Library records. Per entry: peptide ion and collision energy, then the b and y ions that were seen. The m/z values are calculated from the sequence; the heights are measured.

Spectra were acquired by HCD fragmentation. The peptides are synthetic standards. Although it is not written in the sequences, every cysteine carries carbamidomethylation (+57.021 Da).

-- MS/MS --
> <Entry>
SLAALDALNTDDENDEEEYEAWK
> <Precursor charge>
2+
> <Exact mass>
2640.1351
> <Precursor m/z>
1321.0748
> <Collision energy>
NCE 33
m/z, rel. int., label
147.113, 248, y1
201.123, 482, b2
272.160, 1000, b3
333.192, 248, y2
343.198, 473, b4
404.229, 220, y3
456.282, 216, b5
533.272, 162, y4
571.309, 206, b6
642.346, 142, b7
696.335, 314, y5
825.378, 146, y6
1083.463, 196, y8

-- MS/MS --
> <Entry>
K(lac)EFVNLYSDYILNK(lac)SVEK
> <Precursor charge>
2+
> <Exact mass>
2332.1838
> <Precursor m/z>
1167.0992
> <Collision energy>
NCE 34
m/z, rel. int., label
147.113, 395, y1
330.166, 1000, b2
477.234, 921, b3
576.303, 240, b4
662.372, 221, y5
776.415, 323, y6
889.499, 294, y7
1367.705, 330, y11

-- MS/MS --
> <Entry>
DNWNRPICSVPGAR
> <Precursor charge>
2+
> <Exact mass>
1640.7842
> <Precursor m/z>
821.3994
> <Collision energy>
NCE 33
m/z, rel. int., label
175.119, 369, y1
230.077, 69, b2
400.230, 276, y4
416.156, 46, b3
478.753, 31, y9^2
499.299, 74, y5
530.199, 35, b4
556.803, 37, y10^2
586.331, 53, y6
686.300, 94, b5
746.361, 83, y7
763.886, 1000, y13^2
956.498, 460, y9
1143.500, 40, b9
1242.568, 222, b10
1467.680, 79, b13

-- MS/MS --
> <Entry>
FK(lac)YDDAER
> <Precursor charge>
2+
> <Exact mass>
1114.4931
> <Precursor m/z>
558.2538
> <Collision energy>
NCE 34
m/z, rel. int., label
175.119, 237, y1
304.162, 14, y2
348.192, 137, b2
375.199, 185, y3
484.720, 38, y7^2
490.226, 206, y4
511.255, 10, b3
605.253, 229, y5
768.316, 1000, y6
968.432, 186, y7

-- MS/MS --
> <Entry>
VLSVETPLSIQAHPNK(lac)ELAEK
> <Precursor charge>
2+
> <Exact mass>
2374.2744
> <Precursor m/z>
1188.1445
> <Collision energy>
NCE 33
m/z, rel. int., label
147.113, 176, y1
213.160, 432, b2
300.192, 343, b3
347.193, 137, y3
789.435, 162, y6
873.973, 248, y15^2
1000.531, 1000, y8
1082.068, 119, y19^2
1137.590, 213, y9
1208.627, 198, y10
1449.770, 204, y12
1536.802, 200, y13
1746.938, 399, y15

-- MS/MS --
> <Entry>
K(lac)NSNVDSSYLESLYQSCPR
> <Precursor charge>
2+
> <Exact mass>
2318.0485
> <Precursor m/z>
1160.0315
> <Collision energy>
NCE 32
m/z, rel. int., label
175.119, 111, y1
272.172, 645, y2
315.166, 1000, b2
402.198, 412, b3
516.241, 391, b4
519.234, 5, y4
615.310, 898, b5
626.803, 323, y10^2
730.337, 174, b6
751.851, 57, y12^2
810.356, 41, y6
817.369, 81, b7
904.401, 42, b8
1010.472, 4, y8
1067.464, 68, b9
1139.515, 11, y9
1180.548, 54, b10
1252.599, 15, y10
1309.591, 50, b11
1396.623, 15, b12
1415.662, 26, y11

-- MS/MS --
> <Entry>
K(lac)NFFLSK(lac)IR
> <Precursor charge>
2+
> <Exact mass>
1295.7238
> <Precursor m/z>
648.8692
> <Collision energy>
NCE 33
m/z, rel. int., label
175.119, 240, y1
288.203, 88, y2
315.166, 546, b2
462.235, 326, b3
488.319, 102, y3
575.351, 462, y4
609.303, 20, b4
688.435, 643, y5
835.504, 791, y6
982.572, 1000, y7
1096.615, 426, y8